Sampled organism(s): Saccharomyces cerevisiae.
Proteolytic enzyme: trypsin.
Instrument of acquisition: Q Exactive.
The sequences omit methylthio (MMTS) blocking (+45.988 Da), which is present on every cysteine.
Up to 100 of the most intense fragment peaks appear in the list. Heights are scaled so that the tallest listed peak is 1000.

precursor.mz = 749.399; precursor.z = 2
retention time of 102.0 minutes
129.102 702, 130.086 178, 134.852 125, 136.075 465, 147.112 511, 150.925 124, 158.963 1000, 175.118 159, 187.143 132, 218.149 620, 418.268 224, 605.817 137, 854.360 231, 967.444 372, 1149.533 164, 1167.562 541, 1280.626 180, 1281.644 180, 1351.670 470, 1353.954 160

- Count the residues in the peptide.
  13 residues.

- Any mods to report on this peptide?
  Yes, the peptide bears cyclisation to pyroglutamate on the N-terminus.

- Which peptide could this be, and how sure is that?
  [-17.0265]-QEAQREELISLAK
Est. probability: 0.99

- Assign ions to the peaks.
  129.102 y1-H2O
130.086 y1-NH3
147.112 y1
218.149 y2
418.268 y4
854.360 b7
967.444 b8
1167.562 b10
1351.670 b12

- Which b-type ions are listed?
  b7, b8, b10 and b12.

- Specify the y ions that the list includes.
  y1, y2 and y4.

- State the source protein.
  Sulfite reductase [NADPH] subunit beta (MET5, P47169), residues 388 to 400.

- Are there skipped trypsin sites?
  The missed-cleavage count is 1, with no cut after R5.